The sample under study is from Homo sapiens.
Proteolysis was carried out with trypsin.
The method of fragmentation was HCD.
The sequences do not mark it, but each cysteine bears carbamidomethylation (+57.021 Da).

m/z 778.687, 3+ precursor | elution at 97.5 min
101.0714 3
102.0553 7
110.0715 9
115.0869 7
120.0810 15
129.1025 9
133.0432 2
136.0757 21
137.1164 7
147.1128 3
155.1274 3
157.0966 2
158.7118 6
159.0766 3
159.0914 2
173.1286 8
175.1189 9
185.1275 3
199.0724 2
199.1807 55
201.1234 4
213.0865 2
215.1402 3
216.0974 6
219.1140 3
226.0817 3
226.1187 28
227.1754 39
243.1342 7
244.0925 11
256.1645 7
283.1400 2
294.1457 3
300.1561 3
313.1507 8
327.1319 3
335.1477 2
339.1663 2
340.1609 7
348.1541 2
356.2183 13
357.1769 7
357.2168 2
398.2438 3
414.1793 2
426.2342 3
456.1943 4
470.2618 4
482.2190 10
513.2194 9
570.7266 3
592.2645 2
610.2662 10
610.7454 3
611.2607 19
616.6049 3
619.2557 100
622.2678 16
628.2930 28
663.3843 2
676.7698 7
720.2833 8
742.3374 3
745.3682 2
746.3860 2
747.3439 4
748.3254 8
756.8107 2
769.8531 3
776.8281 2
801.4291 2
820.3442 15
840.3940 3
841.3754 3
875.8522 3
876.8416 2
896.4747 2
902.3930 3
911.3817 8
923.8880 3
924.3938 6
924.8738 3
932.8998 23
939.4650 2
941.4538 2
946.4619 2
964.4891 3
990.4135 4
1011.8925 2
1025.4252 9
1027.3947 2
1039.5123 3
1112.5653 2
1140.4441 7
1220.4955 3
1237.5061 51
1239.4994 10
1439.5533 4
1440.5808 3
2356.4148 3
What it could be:
  ILENPQSLSDPN[Deamidated]NYHEFCR - high
Bonds covered: 16 of 18; Protein's organism: Homo sapiens; Residues whose order the peaks leave open: P5-Q6
Interpreted peaks:
ion	m/z
Q immonium	101.0714
E immonium	102.0553
H immonium	110.0715
F immonium	120.0810
C(cam) immonium	133.0432
Y immonium	136.0757
int SL-CO	173.1286
y1	175.1189
a2	199.1807
int SL	201.1234
int DP	213.0865
int LE-CO	215.1402
int QS	216.0974
int EN-H2O	226.0817
int PQ	226.1187
b2	227.1754
int LE	243.1342
int EN	244.0925
int PQS	313.1507
int PN[Deamidated]N	327.1319
y2	335.1477
int LEN-H2O	339.1663
int NPQ	340.1609
b3	356.2183
int LEN	357.1769
int HEF	414.1793
int PQSL	426.2342
y6^2+	456.1943
b4	470.2618
y3	482.2190
y7^2+	513.2194
y8^2+	570.7266
y9-NH3^2+	610.7454
y4	611.2607
y9^2+	619.2557
int PQSLSD	628.2930
y10^2+	676.7698
y11^2+	720.2833
y5	748.3254
y12^2+	776.8281
y13^2+	820.3442
y14-NH3^2+	875.8522
y6	911.3817
y15-H2O^2+	923.8880
y15-NH3^2+	924.3938
y15^2+	932.8998
y7	1025.4252
y8	1140.4441
y9	1237.5061
y11	1439.5533